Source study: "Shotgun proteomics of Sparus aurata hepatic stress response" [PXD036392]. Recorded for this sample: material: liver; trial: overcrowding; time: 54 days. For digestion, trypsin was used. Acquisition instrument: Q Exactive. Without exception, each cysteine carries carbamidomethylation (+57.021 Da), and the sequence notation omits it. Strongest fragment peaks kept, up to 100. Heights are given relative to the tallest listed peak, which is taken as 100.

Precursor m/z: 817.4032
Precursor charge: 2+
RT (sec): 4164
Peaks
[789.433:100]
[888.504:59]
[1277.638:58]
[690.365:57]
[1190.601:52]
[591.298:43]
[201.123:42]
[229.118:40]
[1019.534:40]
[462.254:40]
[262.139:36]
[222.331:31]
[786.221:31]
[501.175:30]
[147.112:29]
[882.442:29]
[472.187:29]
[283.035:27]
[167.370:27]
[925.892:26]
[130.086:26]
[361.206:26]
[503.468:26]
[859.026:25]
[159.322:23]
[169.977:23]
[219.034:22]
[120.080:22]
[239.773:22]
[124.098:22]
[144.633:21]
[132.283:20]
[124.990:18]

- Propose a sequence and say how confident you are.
  IDQSGNMVVVETVDK - 90%

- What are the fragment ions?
  - y7, 789.433
- y8, 888.504
- y12, 1277.638
- y6, 690.365
- y11, 1190.601
- y5, 591.298
- a2, 201.123
- b2, 229.118
- y9, 1019.534
- y4, 462.254
- y2, 262.139
- y1, 147.112
- y1-NH3, 130.086
- y3, 361.206

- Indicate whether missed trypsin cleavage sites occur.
  No.

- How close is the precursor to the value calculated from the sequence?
  The calculated m/z is 817.4087, so the error is -6.8 ppm.